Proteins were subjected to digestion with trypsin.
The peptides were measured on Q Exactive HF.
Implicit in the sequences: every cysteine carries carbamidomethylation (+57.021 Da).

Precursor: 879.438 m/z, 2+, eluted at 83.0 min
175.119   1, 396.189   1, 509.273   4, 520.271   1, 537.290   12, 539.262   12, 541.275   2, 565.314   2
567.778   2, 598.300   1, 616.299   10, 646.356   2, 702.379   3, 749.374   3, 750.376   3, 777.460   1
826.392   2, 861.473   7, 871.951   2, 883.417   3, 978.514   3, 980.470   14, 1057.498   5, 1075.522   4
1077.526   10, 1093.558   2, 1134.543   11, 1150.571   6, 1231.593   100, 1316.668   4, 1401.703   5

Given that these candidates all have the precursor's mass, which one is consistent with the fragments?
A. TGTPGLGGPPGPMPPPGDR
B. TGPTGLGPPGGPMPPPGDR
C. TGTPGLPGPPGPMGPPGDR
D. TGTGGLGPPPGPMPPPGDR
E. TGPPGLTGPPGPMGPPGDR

Final answer: C, TGTPGLPGPPGPMGPPGDR. Tally of matched b and y ions: 5 for A, 8 for B, 13 for C, 2 for D and 10 for E.

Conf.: high, 99%
Fragment ions:
175.119,y1
396.189,b5-H2O
509.273,b6-H2O
539.262,y11(2+)
541.275,y5
567.778,y12(2+)
598.300,y6
616.299,y13(2+)
826.392,y8
883.417,y9
980.470,y10
1077.526,y11
1134.543,y12
1231.593,y13
1401.703,y15